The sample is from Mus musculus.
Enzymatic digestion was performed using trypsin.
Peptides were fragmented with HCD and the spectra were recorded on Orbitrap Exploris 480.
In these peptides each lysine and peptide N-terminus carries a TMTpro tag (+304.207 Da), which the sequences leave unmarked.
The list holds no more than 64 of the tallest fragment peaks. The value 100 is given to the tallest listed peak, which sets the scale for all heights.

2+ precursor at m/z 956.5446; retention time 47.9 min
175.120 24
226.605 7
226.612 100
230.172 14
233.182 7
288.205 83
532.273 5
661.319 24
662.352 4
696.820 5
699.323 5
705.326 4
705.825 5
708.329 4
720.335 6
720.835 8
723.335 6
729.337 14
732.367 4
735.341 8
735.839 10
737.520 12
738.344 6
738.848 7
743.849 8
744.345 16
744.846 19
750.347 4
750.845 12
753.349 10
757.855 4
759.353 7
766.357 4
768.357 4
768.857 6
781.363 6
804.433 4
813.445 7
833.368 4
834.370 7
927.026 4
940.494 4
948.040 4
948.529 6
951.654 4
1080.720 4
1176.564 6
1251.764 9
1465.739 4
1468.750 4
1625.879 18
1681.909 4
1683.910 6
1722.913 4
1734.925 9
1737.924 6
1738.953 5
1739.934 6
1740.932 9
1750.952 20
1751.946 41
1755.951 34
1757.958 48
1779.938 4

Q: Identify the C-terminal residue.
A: R, that is, arginine.

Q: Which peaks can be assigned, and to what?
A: 175.120 [y1], 288.205 [y2], 532.273 [y4], 661.319 [y5], 833.368 [y7], 737.520 [b1], 951.654 [b3], 1251.764 [b6], 804.433 [b9-NH3 2+]

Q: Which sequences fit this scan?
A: KTIQGDEEDLR (confidence 99%)

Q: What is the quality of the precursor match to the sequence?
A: +9.8 ppm, based on a calculated m/z of 956.5352.

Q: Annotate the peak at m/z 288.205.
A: The annotation at m/z 288.205 is y2, which stands for the last 2 residues (LR), charge 1+.

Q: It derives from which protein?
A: Alpha-soluble NSF attachment protein (Napa, Q9DB05), residues 285 to 295.

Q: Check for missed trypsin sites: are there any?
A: 1, C-terminal to K1.